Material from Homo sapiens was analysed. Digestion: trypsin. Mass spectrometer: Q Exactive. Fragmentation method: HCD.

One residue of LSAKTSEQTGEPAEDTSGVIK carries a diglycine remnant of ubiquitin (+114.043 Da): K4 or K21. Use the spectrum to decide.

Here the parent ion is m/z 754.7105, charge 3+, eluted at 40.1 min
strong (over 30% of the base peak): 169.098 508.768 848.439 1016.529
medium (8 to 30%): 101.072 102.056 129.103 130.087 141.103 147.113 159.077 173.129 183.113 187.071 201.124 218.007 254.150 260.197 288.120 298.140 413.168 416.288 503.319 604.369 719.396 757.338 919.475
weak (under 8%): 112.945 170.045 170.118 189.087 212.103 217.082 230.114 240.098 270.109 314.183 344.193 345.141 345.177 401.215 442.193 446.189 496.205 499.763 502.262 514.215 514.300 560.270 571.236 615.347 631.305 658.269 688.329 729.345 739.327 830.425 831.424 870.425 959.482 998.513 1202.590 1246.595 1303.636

The modified residue is K4: LSAK[GG]TSEQTGEPAEDTSGVIK. The modification must be on K4, not on K21, to fit y10 2+ at 508.768, y8 at 848.439 and y10 at 1016.529.

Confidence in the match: 0.99
Identified fragments: immonium Q at 101.072 | immonium E at 102.056 | y1-H2O at 129.103 | y1-NH3 at 130.087 | internal PA-CO at 141.103 | y1 at 147.113 | internal SA at 159.077 | internal PA at 169.098 | a2 at 173.129 | b2-H2O at 183.113 | internal GE at 187.071 | internal TS at 189.087 | b2 at 201.124 | internal QT-H2O at 212.103 | internal SE at 217.082 | internal QT at 230.114 | b3-H2O at 254.150 | y2 at 260.197 | internal TGE-H2O at 270.109 | internal TGE at 288.120 | internal EPA at 298.140 | internal AK[GG] at 314.183 | internal K[GG]T at 344.193 | internal SEQ at 345.141 | internal TSGV at 345.177 | internal SAK[GG] at 401.215 | internal PAED at 413.168 | y4 at 416.288 | internal TSEQ at 446.189 | y10-H2O 2+ at 499.763 | internal SAK[GG]T at 502.262 | y5 at 503.319 | y10 2+ at 508.768 | internal PAEDT at 514.215 | b4 at 514.300 | internal K[GG]TSE at 560.270 | y6 at 604.369 | b5 at 615.347 | y7 at 719.396 | y8-H2O at 830.425 | b7 at 831.424 | y8 at 848.439 | y9 at 919.475 | b8 at 959.482 | y10-H2O at 998.513 | y10 at 1016.529 | y12 at 1202.590 | b11 at 1246.595 | y13 at 1303.636